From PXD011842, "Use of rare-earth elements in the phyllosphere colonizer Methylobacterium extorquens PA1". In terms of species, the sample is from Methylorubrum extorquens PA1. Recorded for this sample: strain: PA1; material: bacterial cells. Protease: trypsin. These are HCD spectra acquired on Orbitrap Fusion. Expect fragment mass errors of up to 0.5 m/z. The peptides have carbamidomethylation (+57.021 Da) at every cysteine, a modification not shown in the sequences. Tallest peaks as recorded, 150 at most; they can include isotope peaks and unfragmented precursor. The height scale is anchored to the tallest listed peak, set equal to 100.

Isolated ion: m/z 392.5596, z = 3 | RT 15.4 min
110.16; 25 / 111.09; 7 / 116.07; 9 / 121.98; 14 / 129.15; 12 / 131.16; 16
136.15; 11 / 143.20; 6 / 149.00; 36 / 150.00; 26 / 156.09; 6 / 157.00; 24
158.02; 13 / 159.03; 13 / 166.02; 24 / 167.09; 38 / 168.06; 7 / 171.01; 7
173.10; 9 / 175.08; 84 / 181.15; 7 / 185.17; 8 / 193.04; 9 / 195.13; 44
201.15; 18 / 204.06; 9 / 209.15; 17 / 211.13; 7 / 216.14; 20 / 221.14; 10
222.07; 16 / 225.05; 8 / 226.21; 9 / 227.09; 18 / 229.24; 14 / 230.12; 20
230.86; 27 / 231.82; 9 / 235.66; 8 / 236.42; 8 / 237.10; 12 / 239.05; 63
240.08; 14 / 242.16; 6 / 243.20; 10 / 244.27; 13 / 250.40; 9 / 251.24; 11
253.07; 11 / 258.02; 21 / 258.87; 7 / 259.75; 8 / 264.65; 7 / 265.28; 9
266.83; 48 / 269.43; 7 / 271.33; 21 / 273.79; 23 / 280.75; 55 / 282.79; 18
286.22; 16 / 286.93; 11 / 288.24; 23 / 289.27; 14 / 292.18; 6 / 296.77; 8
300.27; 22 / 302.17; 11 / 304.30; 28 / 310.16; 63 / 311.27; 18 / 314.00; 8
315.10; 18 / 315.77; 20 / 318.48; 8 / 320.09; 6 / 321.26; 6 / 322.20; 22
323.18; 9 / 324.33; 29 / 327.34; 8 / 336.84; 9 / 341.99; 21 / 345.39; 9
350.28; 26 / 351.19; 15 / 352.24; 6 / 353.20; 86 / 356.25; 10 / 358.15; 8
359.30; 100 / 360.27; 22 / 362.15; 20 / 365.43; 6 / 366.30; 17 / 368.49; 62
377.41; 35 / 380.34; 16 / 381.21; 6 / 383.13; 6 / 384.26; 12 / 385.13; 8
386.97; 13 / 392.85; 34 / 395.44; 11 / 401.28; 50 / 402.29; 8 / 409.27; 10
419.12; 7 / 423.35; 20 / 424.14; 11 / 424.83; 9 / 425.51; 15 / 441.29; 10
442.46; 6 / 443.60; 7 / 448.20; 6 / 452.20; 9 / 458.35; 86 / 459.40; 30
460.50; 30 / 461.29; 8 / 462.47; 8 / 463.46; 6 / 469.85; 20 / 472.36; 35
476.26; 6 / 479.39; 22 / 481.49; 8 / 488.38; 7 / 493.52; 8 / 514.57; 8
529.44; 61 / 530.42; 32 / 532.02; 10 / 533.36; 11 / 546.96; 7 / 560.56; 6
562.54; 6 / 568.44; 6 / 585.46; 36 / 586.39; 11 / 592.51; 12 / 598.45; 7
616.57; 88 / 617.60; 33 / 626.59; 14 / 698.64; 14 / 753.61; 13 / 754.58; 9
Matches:
#1 THALHSAVAIR (confidence 0.99)
Modifications: none
Molecular formula: C51H86N18O14
Monoisotopic mass: 1174.6571 Da
Mass error: -0.1 ppm
Matched intensity: 31%
Backbone bonds with an ion: 9 of 10
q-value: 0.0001
Order not shown by the fragments: T1-H2
Explained peaks: 110.16 is immonium H; 175.08 is y1; 211.13 is a2; 239.05 is b2; 265.28 is y5 2+; 280.75 is b5 2+; 288.24 is y2; 292.18 is b3-H2O; 310.16 is b3; 324.33 is b6 2+; 359.30 is y3; 360.27 is y3 13C; 377.41 is y7 2+; 409.27 is b8 2+; 423.35 is b4; 458.35 is y4; 459.40 is y4 13C; 529.44 is y5; 616.57 is y6; 617.60 is y6 13C; 753.61 is y7